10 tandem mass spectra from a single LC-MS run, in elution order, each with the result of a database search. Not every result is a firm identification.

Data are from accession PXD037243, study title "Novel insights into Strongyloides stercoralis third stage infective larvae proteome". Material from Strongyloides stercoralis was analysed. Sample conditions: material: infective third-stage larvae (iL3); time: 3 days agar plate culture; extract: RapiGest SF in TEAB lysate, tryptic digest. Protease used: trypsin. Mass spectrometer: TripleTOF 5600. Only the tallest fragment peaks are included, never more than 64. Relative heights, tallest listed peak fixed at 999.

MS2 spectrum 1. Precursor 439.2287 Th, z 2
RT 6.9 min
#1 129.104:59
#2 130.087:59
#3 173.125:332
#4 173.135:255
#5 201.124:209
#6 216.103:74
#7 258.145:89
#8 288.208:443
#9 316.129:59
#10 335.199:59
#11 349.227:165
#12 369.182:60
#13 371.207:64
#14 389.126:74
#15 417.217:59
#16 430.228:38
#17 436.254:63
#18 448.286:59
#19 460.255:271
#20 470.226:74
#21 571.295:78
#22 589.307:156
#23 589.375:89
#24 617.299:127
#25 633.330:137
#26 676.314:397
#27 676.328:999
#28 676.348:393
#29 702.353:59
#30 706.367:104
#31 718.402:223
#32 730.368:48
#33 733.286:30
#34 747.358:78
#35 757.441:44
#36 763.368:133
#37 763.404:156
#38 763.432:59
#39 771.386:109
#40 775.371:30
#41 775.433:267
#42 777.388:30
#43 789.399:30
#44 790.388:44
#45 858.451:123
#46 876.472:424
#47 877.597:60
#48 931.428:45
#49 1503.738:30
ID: no confident match
Precursor neutral mass: 876.443 Da

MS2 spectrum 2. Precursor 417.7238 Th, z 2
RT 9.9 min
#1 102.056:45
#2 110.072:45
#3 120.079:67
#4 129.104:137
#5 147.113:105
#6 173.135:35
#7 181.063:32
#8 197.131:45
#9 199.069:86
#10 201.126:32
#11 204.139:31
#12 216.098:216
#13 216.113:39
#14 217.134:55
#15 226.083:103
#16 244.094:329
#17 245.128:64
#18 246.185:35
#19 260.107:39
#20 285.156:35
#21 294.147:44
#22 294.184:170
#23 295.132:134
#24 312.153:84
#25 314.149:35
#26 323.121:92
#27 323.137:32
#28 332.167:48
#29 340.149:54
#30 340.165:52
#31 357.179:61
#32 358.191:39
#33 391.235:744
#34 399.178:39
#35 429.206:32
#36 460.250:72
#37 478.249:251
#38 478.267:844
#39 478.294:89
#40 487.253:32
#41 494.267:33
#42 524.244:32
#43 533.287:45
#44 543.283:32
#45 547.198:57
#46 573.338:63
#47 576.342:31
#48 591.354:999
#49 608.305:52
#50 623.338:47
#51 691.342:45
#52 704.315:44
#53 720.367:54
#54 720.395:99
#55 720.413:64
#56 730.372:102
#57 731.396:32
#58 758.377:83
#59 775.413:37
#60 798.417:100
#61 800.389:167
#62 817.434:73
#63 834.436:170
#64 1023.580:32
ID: NEISPFK
Conf.: 0.95
Molecular formula: C38H59N9O12
Precursor error: +5.7 ppm
Precursor neutral mass: 833.433 Da
Interpreted peaks:
#1 102.056:45 "immonium E"
#2 110.072:45 "none"
#3 120.079:67 "immonium F"
#4 129.104:137 "y1-H2O"
#5 147.113:105 "y1"
#6 173.135:35 "none"
#7 181.063:32 "none"
#8 197.131:45 "none"
#9 199.069:86 "none"
#10 201.126:32 "int(IS)"
#11 204.139:31 "none"
#12 216.098:216 "a2"
#13 216.113:39 "none"
#14 217.134:55 "int(PF-CO)"
#15 226.083:103 "b2-H2O"
#16 244.094:329 "b2"
#17 245.128:64 "int(PF)"
#18 246.185:35 "none"
#19 260.107:39 "none"
#20 285.156:35 "none"
#21 294.147:44 "none"
#22 294.184:170 "y2"
#23 295.132:134 "none"
#24 312.153:84 "none"
#25 314.149:35 "none"
#26 323.121:92 "none"
#27 323.137:32 "none"
#28 332.167:48 "none"
#29 340.149:54 "b3-NH3"
#30 340.165:52 "none"
#31 357.179:61 "b3"
#32 358.191:39 "none"
#33 391.235:744 "y3"
#34 399.178:39 "none"
#35 429.206:32 "none"
#36 460.250:72 "none"
#37 478.249:251 "none"
#38 478.267:844 "y4"
#39 478.294:89 "none"
#40 487.253:32 "none"
#41 494.267:33 "none"
#42 524.244:32 "b5-NH3"
#43 533.287:45 "none"
#44 543.283:32 "none"
#45 547.198:57 "none"
#46 573.338:63 "y5-H2O"
#47 576.342:31 "none"
#48 591.354:999 "y5"
#49 608.305:52 "none"
#50 623.338:47 "none"
#51 691.342:45 "none"
#52 704.315:44 "none"
#53 720.367:54 "none"
#54 720.395:99 "y6"
#55 720.413:64 "none"
#56 730.372:102 "none"
#57 731.396:32 "none"
#58 758.377:83 "none"
#59 775.413:37 "none"
#60 798.417:100 "none"
#61 800.389:167 "none"
#62 817.434:73 "none"
#63 834.436:170 "p"
#64 1023.580:32 "none"

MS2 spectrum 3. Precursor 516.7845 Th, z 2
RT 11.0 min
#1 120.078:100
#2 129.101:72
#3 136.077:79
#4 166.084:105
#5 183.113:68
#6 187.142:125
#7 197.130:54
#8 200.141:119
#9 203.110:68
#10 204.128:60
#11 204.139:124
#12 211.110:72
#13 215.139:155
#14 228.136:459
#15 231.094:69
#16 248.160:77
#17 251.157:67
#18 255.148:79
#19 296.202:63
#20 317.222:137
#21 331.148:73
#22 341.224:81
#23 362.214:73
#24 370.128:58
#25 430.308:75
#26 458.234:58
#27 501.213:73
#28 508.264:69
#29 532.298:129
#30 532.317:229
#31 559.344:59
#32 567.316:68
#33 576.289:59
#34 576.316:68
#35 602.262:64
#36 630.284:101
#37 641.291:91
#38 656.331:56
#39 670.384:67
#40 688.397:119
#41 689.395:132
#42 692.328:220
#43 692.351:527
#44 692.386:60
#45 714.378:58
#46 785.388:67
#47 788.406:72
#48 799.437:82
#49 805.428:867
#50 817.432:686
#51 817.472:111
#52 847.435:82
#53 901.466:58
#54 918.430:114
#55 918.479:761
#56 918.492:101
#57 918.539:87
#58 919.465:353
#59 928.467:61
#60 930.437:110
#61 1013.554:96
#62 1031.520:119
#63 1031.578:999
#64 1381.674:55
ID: INIC(cam)GLNTK
Conf.: 0.70
Alternatives: something unlisted (0.30)
Precursor neutral mass: 1031.554 Da
Interpreted peaks:
#1 120.078:100 "none"
#2 129.101:72 "y1-H2O"
#3 136.077:79 "none"
#4 166.084:105 "none"
#5 183.113:68 "none"
#6 187.142:125 "none"
#7 197.130:54 "none"
#8 200.141:119 "a2"
#9 203.110:68 "none"
#10 204.128:60 "none"
#11 204.139:124 "none"
#12 211.110:72 "b2-NH3"
#13 215.139:155 "none"
#14 228.136:459 "b2"
#15 231.094:69 "none"
#16 248.160:77 "y2"
#17 251.157:67 "none"
#18 255.148:79 "none"
#19 296.202:63 "none"
#20 317.222:137 "none"
#21 331.148:73 "none"
#22 341.224:81 "b3"
#23 362.214:73 "none"
#24 370.128:58 "none"
#25 430.308:75 "none"
#26 458.234:58 "none"
#27 501.213:73 "none"
#28 508.264:69 "p-NH3++"
#29 532.298:129 "none"
#30 532.317:229 "y5"
#31 559.344:59 "none"
#32 567.316:68 "none"
#33 576.289:59 "none"
#34 576.316:68 "none"
#35 602.262:64 "none"
#36 630.284:101 "none"
#37 641.291:91 "none"
#38 656.331:56 "none"
#39 670.384:67 "none"
#40 688.397:119 "none"
#41 689.395:132 "none"
#42 692.328:220 "y6"
#43 692.351:527 "none"
#44 692.386:60 "none"
#45 714.378:58 "none"
#46 785.388:67 "b7"
#47 788.406:72 "y7-NH3"
#48 799.437:82 "none"
#49 805.428:867 "y7"
#50 817.432:686 "none"
#51 817.472:111 "none"
#52 847.435:82 "none"
#53 901.466:58 "y8-H2O"
#54 918.430:114 "none"
#55 918.479:761 "none"
#56 918.492:101 "none"
#57 918.539:87 "none"
#58 919.465:353 "y8"
#59 928.467:61 "none"
#60 930.437:110 "none"
#61 1013.554:96 "none"
#62 1031.520:119 "none"
#63 1031.578:999 "none"
#64 1381.674:55 "none"

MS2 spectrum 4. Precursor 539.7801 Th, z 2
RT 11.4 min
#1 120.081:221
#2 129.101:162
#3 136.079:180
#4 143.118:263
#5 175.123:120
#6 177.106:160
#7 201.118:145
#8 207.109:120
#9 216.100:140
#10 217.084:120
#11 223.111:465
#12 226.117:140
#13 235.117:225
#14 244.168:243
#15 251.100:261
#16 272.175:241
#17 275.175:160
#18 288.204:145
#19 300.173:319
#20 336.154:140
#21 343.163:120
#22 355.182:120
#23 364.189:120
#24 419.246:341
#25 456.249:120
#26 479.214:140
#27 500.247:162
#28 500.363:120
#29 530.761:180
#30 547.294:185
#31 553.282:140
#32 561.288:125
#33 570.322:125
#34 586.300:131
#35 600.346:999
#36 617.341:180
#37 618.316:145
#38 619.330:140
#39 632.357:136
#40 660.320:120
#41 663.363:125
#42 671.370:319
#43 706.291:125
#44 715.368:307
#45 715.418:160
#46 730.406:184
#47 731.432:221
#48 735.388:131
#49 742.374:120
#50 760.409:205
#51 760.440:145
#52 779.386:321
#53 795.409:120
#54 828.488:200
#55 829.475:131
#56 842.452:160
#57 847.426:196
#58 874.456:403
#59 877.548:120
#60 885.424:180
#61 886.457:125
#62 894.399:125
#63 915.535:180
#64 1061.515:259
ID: SYLDPTNIR
Conf.: 0.45
Alternatives: something unlisted (0.55)
Precursor neutral mass: 1077.546 Da
Interpreted peaks:
#1 120.081:221 "none"
#2 129.101:162 "none"
#3 136.079:180 "immonium Y"
#4 143.118:263 "none"
#5 175.123:120 "none"
#6 177.106:160 "none"
#7 201.118:145 "none"
#8 207.109:120 "none"
#9 216.100:140 "none"
#10 217.084:120 "none"
#11 223.111:465 "a2"
#12 226.117:140 "none"
#13 235.117:225 "none"
#14 244.168:243 "none"
#15 251.100:261 "b2"
#16 272.175:241 "none"
#17 275.175:160 "none"
#18 288.204:145 "y2"
#19 300.173:319 "none"
#20 336.154:140 "none"
#21 343.163:120 "none"
#22 355.182:120 "none"
#23 364.189:120 "b3"
#24 419.246:341 "none"
#25 456.249:120 "none"
#26 479.214:140 "b4"
#27 500.247:162 "none"
#28 500.363:120 "none"
#29 530.761:180 "none"
#30 547.294:185 "none"
#31 553.282:140 "none"
#32 561.288:125 "none"
#33 570.322:125 "none"
#34 586.300:131 "none"
#35 600.346:999 "y5"
#36 617.341:180 "none"
#37 618.316:145 "none"
#38 619.330:140 "none"
#39 632.357:136 "none"
#40 660.320:120 "none"
#41 663.363:125 "none"
#42 671.370:319 "none"
#43 706.291:125 "none"
#44 715.368:307 "y6"
#45 715.418:160 "none"
#46 730.406:184 "none"
#47 731.432:221 "none"
#48 735.388:131 "none"
#49 742.374:120 "none"
#50 760.409:205 "none"
#51 760.440:145 "none"
#52 779.386:321 "none"
#53 795.409:120 "none"
#54 828.488:200 "none"
#55 829.475:131 "none"
#56 842.452:160 "none"
#57 847.426:196 "none"
#58 874.456:403 "none"
#59 877.548:120 "none"
#60 885.424:180 "none"
#61 886.457:125 "none"
#62 894.399:125 "none"
#63 915.535:180 "none"
#64 1061.515:259 "none"

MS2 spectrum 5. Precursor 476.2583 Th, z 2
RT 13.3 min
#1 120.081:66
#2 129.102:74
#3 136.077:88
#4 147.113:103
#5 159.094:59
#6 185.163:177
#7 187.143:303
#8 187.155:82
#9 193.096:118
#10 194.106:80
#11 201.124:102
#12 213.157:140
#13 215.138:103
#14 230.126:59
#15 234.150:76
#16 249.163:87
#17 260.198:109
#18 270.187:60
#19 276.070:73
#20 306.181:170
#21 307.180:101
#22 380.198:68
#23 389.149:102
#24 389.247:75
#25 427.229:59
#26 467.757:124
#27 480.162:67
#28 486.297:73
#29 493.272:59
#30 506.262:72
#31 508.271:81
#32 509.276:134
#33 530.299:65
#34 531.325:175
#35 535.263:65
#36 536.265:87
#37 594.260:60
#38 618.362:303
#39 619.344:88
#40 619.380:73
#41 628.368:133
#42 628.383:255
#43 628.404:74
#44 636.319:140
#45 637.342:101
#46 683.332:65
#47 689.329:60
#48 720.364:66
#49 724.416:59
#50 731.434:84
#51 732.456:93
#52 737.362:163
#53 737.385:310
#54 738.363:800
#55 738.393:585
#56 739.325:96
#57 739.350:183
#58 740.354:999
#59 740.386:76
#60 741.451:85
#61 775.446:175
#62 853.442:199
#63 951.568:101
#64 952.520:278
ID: VLGFC(cam)DLK
Conf.: 0.65
Alternatives: something unlisted (0.35)
Precursor neutral mass: 950.502 Da
Interpreted peaks:
#1 120.081:66 "immonium F"
#2 129.102:74 "y1-H2O"
#3 136.077:88 "none"
#4 147.113:103 "y1"
#5 159.094:59 "none"
#6 185.163:177 "a2"
#7 187.143:303 "none"
#8 187.155:82 "none"
#9 193.096:118 "none"
#10 194.106:80 "none"
#11 201.124:102 "none"
#12 213.157:140 "b2"
#13 215.138:103 "none"
#14 230.126:59 "none"
#15 234.150:76 "none"
#16 249.163:87 "none"
#17 260.198:109 "y2"
#18 270.187:60 "none"
#19 276.070:73 "none"
#20 306.181:170 "none"
#21 307.180:101 "none"
#22 380.198:68 "none"
#23 389.149:102 "none"
#24 389.247:75 "none"
#25 427.229:59 "none"
#26 467.757:124 "none"
#27 480.162:67 "none"
#28 486.297:73 "none"
#29 493.272:59 "none"
#30 506.262:72 "none"
#31 508.271:81 "none"
#32 509.276:134 "none"
#33 530.299:65 "none"
#34 531.325:175 "none"
#35 535.263:65 "y4"
#36 536.265:87 "none"
#37 594.260:60 "none"
#38 618.362:303 "none"
#39 619.344:88 "none"
#40 619.380:73 "none"
#41 628.368:133 "none"
#42 628.383:255 "none"
#43 628.404:74 "none"
#44 636.319:140 "none"
#45 637.342:101 "none"
#46 683.332:65 "none"
#47 689.329:60 "none"
#48 720.364:66 "none"
#49 724.416:59 "none"
#50 731.434:84 "none"
#51 732.456:93 "none"
#52 737.362:163 "none"
#53 737.385:310 "none"
#54 738.363:800 "none"
#55 738.393:585 "none"
#56 739.325:96 "none"
#57 739.350:183 "y6"
#58 740.354:999 "none"
#59 740.386:76 "none"
#60 741.451:85 "none"
#61 775.446:175 "none"
#62 853.442:199 "none"
#63 951.568:101 "none"
#64 952.520:278 "none"

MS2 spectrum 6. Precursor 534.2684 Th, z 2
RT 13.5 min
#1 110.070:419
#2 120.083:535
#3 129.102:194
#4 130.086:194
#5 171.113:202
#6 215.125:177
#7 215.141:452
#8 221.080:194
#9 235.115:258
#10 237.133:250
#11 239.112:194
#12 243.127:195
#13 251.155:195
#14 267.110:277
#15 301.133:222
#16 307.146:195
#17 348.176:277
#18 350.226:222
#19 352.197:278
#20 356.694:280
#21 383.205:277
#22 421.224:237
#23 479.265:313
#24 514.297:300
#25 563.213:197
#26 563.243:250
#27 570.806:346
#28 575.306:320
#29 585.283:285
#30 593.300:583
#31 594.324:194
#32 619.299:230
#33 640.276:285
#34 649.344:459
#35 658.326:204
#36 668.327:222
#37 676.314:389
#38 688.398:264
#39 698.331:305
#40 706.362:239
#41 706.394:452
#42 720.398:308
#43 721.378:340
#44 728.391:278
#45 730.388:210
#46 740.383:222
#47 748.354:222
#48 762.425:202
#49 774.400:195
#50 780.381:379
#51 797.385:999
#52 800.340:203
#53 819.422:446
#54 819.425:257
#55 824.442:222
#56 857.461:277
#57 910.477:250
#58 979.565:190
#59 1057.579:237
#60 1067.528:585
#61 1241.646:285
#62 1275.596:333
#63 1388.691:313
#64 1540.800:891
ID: no peptide assigned
Precursor neutral mass: 1066.522 Da

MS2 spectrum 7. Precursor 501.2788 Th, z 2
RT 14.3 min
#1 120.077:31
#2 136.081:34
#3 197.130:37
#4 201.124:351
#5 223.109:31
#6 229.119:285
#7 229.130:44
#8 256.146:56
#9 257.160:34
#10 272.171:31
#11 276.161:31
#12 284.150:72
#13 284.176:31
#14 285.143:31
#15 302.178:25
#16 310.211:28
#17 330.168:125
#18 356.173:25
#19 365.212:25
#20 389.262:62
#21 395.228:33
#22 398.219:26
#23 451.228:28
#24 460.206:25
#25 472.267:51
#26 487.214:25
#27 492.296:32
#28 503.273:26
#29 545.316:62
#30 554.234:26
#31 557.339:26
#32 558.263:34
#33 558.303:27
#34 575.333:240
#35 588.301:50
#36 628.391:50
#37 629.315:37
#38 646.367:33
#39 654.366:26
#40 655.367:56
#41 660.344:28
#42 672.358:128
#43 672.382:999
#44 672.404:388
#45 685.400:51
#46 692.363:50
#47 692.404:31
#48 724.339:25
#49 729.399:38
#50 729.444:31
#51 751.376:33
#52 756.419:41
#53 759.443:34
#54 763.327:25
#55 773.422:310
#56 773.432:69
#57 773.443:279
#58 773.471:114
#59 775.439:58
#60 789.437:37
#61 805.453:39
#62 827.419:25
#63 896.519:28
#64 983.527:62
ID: DITPWLTR
Conf.: 0.70
Alternatives: something unlisted (0.30)
Precursor neutral mass: 1000.543 Da
Interpreted peaks:
#1 120.077:31 "none"
#2 136.081:34 "none"
#3 197.130:37 "none"
#4 201.124:351 "a2"
#5 223.109:31 "none"
#6 229.119:285 "b2"
#7 229.130:44 "none"
#8 256.146:56 "none"
#9 257.160:34 "none"
#10 272.171:31 "none"
#11 276.161:31 "y2"
#12 284.150:72 "none"
#13 284.176:31 "none"
#14 285.143:31 "none"
#15 302.178:25 "none"
#16 310.211:28 "none"
#17 330.168:125 "b3"
#18 356.173:25 "none"
#19 365.212:25 "none"
#20 389.262:62 "none"
#21 395.228:33 "none"
#22 398.219:26 "none"
#23 451.228:28 "none"
#24 460.206:25 "none"
#25 472.267:51 "none"
#26 487.214:25 "none"
#27 492.296:32 "none"
#28 503.273:26 "none"
#29 545.316:62 "none"
#30 554.234:26 "none"
#31 557.339:26 "none"
#32 558.263:34 "none"
#33 558.303:27 "y4-NH3"
#34 575.333:240 "y4"
#35 588.301:50 "none"
#36 628.391:50 "none"
#37 629.315:37 "none"
#38 646.367:33 "none"
#39 654.366:26 "y5-H2O"
#40 655.367:56 "y5-NH3"
#41 660.344:28 "none"
#42 672.358:128 "none"
#43 672.382:999 "y5"
#44 672.404:388 "none"
#45 685.400:51 "none"
#46 692.363:50 "none"
#47 692.404:31 "none"
#48 724.339:25 "none"
#49 729.399:38 "none"
#50 729.444:31 "none"
#51 751.376:33 "none"
#52 756.419:41 "none"
#53 759.443:34 "none"
#54 763.327:25 "none"
#55 773.422:310 "none"
#56 773.432:69 "y6"
#57 773.443:279 "none"
#58 773.471:114 "none"
#59 775.439:58 "none"
#60 789.437:37 "none"
#61 805.453:39 "none"
#62 827.419:25 "b7"
#63 896.519:28 "none"
#64 983.527:62 "none"

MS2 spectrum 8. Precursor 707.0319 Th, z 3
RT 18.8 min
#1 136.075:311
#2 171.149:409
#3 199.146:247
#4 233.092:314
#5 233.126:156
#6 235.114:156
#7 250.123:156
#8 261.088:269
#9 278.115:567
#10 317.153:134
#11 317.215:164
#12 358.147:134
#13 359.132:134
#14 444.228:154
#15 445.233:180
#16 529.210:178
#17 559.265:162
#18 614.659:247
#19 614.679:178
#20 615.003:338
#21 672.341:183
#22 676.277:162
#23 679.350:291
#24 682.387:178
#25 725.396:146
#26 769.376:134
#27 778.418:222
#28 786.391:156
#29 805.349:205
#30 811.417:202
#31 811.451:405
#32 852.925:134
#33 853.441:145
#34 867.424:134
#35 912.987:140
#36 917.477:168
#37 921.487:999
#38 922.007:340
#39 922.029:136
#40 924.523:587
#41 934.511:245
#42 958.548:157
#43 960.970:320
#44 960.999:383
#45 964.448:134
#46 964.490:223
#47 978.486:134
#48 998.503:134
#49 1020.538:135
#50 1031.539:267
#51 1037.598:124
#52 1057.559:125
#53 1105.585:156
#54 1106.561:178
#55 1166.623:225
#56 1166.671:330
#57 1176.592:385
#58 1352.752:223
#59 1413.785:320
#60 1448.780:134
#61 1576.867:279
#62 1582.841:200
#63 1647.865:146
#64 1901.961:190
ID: YNPYTQSVEILEDLHAVK
Conf.: 0.90
Molecular formula: C96H147N23O31
Precursor error: +5.0 ppm
Precursor neutral mass: 2118.074 Da
Interpreted peaks:
#1 136.075:311 "immonium Y"
#2 171.149:409 "none"
#3 199.146:247 "none"
#4 233.092:314 "none"
#5 233.126:156 "none"
#6 235.114:156 "none"
#7 250.123:156 "a2"
#8 261.088:269 "b2-NH3"
#9 278.115:567 "b2"
#10 317.153:134 "none"
#11 317.215:164 "y3"
#12 358.147:134 "none"
#13 359.132:134 "none"
#14 444.228:154 "none"
#15 445.233:180 "none"
#16 529.210:178 "none"
#17 559.265:162 "none"
#18 614.659:247 "y16+++"
#19 614.679:178 "none"
#20 615.003:338 "none"
#21 672.341:183 "none"
#22 676.277:162 "none"
#23 679.350:291 "none"
#24 682.387:178 "y6"
#25 725.396:146 "none"
#26 769.376:134 "none"
#27 778.418:222 "none"
#28 786.391:156 "none"
#29 805.349:205 "none"
#30 811.417:202 "y7"
#31 811.451:405 "none"
#32 852.925:134 "none"
#33 853.441:145 "none"
#34 867.424:134 "none"
#35 912.987:140 "y16-NH3++"
#36 917.477:168 "none"
#37 921.487:999 "y16++"
#38 922.007:340 "none"
#39 922.029:136 "none"
#40 924.523:587 "y8"
#41 934.511:245 "none"
#42 958.548:157 "none"
#43 960.970:320 "none"
#44 960.999:383 "none"
#45 964.448:134 "none"
#46 964.490:223 "none"
#47 978.486:134 "b17-NH3++"
#48 998.503:134 "none"
#49 1020.538:135 "none"
#50 1031.539:267 "none"
#51 1037.598:124 "y9"
#52 1057.559:125 "none"
#53 1105.585:156 "none"
#54 1106.561:178 "none"
#55 1166.623:225 "y10"
#56 1166.671:330 "none"
#57 1176.592:385 "none"
#58 1352.752:223 "y12"
#59 1413.785:320 "none"
#60 1448.780:134 "none"
#61 1576.867:279 "none"
#62 1582.841:200 "none"
#63 1647.865:146 "none"
#64 1901.961:190 "none"

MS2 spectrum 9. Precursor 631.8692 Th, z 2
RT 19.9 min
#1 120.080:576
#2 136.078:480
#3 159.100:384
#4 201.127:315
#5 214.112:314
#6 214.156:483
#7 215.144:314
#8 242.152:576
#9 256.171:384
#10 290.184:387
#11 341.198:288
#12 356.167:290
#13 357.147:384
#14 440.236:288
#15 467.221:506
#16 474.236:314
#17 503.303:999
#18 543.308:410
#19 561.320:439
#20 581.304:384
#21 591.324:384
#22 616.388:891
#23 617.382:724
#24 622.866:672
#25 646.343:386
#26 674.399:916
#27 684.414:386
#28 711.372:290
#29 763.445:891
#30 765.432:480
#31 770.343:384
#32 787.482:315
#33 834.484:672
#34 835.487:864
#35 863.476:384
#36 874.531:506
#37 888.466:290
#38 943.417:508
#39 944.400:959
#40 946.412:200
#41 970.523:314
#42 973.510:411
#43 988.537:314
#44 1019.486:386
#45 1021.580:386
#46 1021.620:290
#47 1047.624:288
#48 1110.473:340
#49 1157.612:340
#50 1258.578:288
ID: QLFSIIETLAK
Conf.: 0.70
Alternatives: something unlisted (0.30)
Precursor neutral mass: 1261.724 Da
Interpreted peaks:
#1 120.080:576 "immonium F"
#2 136.078:480 "none"
#3 159.100:384 "none"
#4 201.127:315 "y2-NH3"
#5 214.112:314 "none"
#6 214.156:483 "a2"
#7 215.144:314 "none"
#8 242.152:576 "b2"
#9 256.171:384 "none"
#10 290.184:387 "none"
#11 341.198:288 "none"
#12 356.167:290 "none"
#13 357.147:384 "none"
#14 440.236:288 "none"
#15 467.221:506 "none"
#16 474.236:314 "none"
#17 503.303:999 "none"
#18 543.308:410 "y5-H2O"
#19 561.320:439 "y5"
#20 581.304:384 "none"
#21 591.324:384 "none"
#22 616.388:891 "none"
#23 617.382:724 "none"
#24 622.866:672 "p-H2O++"
#25 646.343:386 "none"
#26 674.399:916 "y6"
#27 684.414:386 "b6-H2O"
#28 711.372:290 "none"
#29 763.445:891 "none"
#30 765.432:480 "none"
#31 770.343:384 "none"
#32 787.482:315 "y7"
#33 834.484:672 "none"
#34 835.487:864 "none"
#35 863.476:384 "none"
#36 874.531:506 "y8"
#37 888.466:290 "none"
#38 943.417:508 "none"
#39 944.400:959 "none"
#40 946.412:200 "none"
#41 970.523:314 "none"
#42 973.510:411 "none"
#43 988.537:314 "none"
#44 1019.486:386 "none"
#45 1021.580:386 "y9"
#46 1021.620:290 "none"
#47 1047.624:288 "none"
#48 1110.473:340 "none"
#49 1157.612:340 "none"
#50 1258.578:288 "none"

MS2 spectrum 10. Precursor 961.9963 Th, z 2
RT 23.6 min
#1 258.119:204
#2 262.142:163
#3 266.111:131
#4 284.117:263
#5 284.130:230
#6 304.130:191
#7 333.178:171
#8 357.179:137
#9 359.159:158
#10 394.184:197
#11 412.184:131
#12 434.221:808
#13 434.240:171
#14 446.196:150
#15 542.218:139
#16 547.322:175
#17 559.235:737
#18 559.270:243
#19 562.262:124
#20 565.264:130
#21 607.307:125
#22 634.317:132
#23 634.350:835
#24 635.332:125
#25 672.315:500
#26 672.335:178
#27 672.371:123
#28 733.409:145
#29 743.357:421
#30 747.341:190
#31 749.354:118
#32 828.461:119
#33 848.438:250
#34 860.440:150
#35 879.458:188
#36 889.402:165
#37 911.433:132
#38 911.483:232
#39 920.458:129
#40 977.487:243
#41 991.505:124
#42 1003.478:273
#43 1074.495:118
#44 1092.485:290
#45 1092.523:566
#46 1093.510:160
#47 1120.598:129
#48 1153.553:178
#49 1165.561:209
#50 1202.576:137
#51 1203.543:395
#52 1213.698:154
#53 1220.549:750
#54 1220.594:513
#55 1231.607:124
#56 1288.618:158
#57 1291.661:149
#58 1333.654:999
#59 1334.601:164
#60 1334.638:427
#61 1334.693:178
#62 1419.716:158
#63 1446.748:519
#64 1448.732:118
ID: unidentified
Precursor neutral mass: 1921.978 Da